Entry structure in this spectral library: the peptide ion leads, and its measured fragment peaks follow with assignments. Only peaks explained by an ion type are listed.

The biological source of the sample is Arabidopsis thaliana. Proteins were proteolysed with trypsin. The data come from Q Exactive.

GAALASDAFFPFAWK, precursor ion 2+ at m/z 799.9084
648.353 999 y(5)
795.419 161 y(6)
942.483 125 y(7)
1013.531 162 y(8)
1128.568 188 y(9)
1215.593 908 y(10)
1286.621 729 y(11)
ID confidence: near certain

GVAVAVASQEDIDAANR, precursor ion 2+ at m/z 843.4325
431.230 134 y(4)
497.303 68 b(6)
568.335 47 b(7)
659.352 109 y(6)
774.383 81 y(7)
903.427 63 y(8)
1031.480 81 y(9)
1118.513 716 y(10)
1189.543 999 y(11)
1288.613 595 y(12)
1359.648 537 y(13)
ID confidence: near certain

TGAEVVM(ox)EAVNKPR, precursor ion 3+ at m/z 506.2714
448.756 245 y(8)-CH4SO 2+
480.752 558 y(8) 2+
530.289 799 y(9) 2+
579.820 517 y(10) 2+
613.381 500 y(5)
644.341 192 y(11) 2+
684.420 541 y(6)
708.372 522 y(13) 2+
813.455 999 y(7)
896.495 638 y(8)-CH4SO
960.497 648 y(8)
ID confidence: very likely

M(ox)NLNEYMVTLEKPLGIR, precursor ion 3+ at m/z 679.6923
375.169 161 b(3)
513.818 132 y(9) 2+
555.363 633 y(5)
563.357 104 y(10) 2+
628.874 95 y(11) 2+
683.465 316 y(6)
812.501 401 y(7)
823.436 121 y(14)-NH3 2+
925.590 393 y(8)
1026.636 999 y(9)
1125.705 255 y(10)
1256.752 452 y(11)
ID confidence: near certain

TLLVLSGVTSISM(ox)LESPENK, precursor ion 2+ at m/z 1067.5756
487.259 258 y(4)
540.369 76 b(5)
574.286 235 y(5)
684.429 91 b(7)
783.505 122 b(8)
1050.479 266 y(9)
1163.579 171 y(10)
1250.613 209 y(11)
1287.655 442 y(12)-CH4SO
1351.640 557 y(12)
1450.719 228 y(13)
1507.735 569 y(14)
1594.782 730 y(15)
1707.852 999 y(16)
ID confidence: near certain